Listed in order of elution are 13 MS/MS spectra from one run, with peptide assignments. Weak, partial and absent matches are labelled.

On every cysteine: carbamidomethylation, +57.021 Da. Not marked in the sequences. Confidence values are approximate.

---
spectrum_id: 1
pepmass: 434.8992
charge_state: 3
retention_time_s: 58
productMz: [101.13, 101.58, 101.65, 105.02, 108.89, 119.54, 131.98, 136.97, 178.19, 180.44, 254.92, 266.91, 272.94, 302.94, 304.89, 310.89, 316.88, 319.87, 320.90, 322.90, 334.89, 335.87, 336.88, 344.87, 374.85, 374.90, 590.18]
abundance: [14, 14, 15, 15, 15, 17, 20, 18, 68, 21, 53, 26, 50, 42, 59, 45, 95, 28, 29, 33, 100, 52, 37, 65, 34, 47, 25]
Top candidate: no confident match

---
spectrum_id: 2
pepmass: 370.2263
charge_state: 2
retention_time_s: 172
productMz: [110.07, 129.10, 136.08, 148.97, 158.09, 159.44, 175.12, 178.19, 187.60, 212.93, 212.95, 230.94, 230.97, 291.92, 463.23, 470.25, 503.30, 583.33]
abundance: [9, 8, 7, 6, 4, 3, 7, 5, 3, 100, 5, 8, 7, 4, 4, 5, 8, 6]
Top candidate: no confident match

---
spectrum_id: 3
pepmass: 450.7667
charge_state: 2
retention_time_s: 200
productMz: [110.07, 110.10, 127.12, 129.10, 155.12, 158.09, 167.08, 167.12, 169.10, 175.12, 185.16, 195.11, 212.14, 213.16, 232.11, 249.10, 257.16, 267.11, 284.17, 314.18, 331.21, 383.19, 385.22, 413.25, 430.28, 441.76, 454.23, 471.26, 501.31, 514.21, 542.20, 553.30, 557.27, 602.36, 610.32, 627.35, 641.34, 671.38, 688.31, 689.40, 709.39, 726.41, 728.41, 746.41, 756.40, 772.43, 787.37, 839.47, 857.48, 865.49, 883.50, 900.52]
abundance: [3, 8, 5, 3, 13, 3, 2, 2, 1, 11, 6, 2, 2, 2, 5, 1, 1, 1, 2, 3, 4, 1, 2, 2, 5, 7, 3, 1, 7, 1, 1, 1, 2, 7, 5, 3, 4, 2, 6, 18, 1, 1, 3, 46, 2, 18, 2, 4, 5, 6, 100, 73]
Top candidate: no confident match

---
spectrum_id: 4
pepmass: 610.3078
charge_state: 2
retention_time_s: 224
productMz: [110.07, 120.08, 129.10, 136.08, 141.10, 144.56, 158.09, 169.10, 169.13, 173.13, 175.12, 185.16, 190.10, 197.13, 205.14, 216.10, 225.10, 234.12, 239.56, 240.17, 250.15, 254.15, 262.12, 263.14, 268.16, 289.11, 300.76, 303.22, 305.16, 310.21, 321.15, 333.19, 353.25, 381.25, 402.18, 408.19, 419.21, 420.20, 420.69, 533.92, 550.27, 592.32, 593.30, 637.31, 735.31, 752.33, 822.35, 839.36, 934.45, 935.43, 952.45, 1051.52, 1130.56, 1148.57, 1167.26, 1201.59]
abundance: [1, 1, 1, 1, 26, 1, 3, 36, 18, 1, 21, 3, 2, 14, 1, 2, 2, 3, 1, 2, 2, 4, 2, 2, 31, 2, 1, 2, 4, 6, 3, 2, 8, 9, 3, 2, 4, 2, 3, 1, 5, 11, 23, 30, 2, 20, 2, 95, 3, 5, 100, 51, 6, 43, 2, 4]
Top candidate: APVFPDRMMR
Match confidence: 75%
Alternatives: none
Assignments:
120.08 → immonium F
141.10 → a2
158.09 → y1-NH3
169.10 → b2
169.13 → internal-PV-CO
175.12 → y1
197.13 → internal-PV
240.17 → a3
250.15 → b3-H2O
268.16 → b3
593.30 → y4
952.45 → y7
1051.52 → y8
1130.56 → y9-H2O
1148.57 → y9

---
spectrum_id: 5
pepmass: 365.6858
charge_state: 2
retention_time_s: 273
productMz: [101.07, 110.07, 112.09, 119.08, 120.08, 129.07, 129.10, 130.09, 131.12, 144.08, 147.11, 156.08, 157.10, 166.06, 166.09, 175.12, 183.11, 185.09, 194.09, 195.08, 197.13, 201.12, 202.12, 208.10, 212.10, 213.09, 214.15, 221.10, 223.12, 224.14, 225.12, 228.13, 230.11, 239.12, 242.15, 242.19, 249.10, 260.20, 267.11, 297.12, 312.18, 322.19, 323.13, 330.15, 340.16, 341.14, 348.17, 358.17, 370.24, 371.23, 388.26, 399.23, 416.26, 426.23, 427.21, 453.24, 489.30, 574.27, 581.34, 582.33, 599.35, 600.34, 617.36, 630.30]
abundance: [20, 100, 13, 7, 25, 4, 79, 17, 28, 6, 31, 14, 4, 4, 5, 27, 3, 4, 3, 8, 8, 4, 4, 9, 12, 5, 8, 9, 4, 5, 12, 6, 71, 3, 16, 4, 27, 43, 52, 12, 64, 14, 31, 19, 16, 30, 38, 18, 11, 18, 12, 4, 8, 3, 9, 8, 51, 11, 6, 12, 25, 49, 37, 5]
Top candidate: unidentified

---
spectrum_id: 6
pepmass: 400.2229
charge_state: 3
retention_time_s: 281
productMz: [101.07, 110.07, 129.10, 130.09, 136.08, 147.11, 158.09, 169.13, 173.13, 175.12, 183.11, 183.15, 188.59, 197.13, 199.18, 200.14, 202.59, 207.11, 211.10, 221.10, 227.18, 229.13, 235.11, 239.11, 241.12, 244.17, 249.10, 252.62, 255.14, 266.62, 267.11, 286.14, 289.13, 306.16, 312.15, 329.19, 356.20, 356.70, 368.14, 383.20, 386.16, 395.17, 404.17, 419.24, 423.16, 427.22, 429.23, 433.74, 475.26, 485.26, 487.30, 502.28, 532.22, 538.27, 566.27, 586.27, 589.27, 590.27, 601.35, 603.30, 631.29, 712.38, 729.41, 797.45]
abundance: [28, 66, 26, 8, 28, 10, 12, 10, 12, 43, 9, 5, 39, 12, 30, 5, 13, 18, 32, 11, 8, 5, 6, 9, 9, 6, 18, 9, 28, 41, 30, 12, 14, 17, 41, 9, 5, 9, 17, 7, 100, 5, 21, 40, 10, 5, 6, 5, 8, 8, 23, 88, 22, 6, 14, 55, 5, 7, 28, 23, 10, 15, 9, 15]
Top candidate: not identified

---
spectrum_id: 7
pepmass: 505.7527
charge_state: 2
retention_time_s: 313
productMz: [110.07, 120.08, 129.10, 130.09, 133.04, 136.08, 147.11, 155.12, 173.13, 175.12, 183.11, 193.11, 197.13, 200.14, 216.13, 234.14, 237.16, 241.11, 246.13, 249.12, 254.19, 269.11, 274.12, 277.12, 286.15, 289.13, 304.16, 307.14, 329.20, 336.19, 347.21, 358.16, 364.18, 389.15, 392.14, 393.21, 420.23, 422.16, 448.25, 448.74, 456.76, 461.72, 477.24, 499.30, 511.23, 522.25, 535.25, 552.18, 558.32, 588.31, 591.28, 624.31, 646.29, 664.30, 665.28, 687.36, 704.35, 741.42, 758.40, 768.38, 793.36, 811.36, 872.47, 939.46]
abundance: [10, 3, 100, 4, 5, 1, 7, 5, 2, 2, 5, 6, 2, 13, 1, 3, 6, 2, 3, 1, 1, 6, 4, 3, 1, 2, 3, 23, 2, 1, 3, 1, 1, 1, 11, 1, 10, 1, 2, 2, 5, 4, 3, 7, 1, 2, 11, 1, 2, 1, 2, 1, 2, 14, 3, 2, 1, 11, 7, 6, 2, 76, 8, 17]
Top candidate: AKFDECIK
Match confidence: 60%
Alternatives: AKFDEICK (20%)
The order of two neighbouring residues is in doubt.
Assignments, taking the likeliest candidate:
120.08 → immonium F
129.10 → y1-H2O
130.09 → y1-NH3
133.04 → immonium C(cam)
147.11 → y1
183.11 → b2-NH3
200.14 → b2
329.20 → b3-H2O
347.21 → b3
392.14 → internal-FDE
420.23 → y3
461.72 → y7-NH3 2+
552.18 → internal-FDEC
591.28 → b5
646.29 → y5-H2O
664.30 → y5
793.36 → y6-H2O
811.36 → y6
939.46 → y7

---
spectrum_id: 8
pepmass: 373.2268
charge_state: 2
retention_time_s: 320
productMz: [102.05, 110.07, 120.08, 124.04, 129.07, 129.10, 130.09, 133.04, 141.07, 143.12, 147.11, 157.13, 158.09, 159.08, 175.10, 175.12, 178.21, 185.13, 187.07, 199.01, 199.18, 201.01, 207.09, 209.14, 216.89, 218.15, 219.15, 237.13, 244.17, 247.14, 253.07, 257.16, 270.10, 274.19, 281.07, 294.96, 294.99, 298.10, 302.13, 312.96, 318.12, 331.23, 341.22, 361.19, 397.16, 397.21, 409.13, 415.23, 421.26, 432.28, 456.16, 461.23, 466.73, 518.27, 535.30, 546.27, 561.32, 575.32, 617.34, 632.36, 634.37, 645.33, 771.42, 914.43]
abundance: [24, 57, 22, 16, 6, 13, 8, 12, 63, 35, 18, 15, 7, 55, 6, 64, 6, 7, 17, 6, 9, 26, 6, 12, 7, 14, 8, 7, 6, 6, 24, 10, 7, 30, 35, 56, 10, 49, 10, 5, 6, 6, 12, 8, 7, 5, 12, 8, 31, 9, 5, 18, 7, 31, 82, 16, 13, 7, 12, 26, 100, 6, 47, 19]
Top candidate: LAETLAK
Match confidence: 90%
Alternatives: none
Assignments:
102.05 → immonium E
129.10 → y1-H2O
130.09 → y1-NH3
147.11 → y1
157.13 → a2
185.13 → b2
218.15 → y2
331.23 → y3
432.28 → y4
561.32 → y5
632.36 → y6

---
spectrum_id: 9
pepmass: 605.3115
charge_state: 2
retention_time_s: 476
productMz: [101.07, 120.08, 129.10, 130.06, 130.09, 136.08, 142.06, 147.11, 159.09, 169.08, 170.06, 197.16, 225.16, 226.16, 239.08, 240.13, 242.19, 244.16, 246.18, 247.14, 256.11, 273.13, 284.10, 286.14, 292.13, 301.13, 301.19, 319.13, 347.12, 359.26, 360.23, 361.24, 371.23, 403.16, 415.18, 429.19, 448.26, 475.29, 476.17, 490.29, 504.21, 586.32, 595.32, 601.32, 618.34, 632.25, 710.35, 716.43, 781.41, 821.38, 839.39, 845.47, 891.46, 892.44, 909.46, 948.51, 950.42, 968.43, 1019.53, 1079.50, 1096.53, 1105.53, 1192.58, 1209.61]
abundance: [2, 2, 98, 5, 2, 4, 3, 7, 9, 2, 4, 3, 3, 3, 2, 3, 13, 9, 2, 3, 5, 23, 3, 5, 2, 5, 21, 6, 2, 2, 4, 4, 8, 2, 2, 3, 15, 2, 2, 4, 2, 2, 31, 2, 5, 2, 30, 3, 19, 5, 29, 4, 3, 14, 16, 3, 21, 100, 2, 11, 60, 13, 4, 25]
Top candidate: no confident match

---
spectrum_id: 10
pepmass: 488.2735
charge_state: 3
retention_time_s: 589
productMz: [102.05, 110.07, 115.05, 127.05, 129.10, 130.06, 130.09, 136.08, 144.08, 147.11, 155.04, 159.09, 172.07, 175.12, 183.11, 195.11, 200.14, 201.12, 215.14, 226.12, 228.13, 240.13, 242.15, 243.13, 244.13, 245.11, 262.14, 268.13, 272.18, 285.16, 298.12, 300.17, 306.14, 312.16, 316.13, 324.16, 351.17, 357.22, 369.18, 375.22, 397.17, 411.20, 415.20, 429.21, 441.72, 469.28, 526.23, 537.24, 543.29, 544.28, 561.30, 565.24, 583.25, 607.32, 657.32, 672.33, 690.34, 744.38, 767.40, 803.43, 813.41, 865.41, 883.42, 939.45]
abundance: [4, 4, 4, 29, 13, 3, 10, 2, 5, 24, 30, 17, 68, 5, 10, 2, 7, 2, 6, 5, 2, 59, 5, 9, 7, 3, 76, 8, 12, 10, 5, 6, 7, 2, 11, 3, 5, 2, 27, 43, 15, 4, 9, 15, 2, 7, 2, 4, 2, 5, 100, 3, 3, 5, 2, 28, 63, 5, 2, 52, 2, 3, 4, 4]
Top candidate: no peptide assigned

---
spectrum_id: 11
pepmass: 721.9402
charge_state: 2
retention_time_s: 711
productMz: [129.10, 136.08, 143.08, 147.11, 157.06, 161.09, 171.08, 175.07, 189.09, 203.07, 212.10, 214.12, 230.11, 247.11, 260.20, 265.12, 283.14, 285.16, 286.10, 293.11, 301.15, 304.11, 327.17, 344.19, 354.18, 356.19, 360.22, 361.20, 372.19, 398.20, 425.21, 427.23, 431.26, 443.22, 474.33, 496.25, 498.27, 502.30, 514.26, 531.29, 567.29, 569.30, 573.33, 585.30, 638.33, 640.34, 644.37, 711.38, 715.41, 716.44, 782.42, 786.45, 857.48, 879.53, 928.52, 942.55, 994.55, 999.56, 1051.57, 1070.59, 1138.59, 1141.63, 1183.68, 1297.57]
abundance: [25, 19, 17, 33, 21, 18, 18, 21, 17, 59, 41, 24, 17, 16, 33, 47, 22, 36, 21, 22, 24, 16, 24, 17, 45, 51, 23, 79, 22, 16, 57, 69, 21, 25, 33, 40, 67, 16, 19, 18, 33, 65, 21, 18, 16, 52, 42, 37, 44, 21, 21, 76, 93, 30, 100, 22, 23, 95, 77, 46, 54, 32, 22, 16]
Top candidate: IERPVTVFLQLK
Match confidence: 35%
Alternatives: none
Assignments:
129.10 → y1-H2O
147.11 → y1
260.20 → y2
942.55 → b8
1183.68 → b10

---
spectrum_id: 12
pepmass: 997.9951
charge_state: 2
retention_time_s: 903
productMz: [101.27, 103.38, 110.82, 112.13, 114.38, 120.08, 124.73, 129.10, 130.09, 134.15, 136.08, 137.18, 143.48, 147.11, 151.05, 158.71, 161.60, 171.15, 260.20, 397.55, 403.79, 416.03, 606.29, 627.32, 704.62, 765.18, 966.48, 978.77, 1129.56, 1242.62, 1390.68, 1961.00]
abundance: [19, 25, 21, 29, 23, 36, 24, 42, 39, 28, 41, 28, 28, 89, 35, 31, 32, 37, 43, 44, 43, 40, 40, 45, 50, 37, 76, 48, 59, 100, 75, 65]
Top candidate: no peptide assigned

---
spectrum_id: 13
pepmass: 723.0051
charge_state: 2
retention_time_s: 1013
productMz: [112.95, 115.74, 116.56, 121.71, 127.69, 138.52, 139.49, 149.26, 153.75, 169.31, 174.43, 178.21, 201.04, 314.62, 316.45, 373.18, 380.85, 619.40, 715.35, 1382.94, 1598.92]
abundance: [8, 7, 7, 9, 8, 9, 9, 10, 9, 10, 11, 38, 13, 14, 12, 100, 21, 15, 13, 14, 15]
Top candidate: no peptide assigned

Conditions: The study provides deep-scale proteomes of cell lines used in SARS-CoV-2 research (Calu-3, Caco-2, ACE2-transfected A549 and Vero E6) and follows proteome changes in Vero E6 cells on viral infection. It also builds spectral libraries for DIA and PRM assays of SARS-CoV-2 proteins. Digestion of the proteins employed trypsin. MS/MS acquired on Orbitrap Fusion Lumos.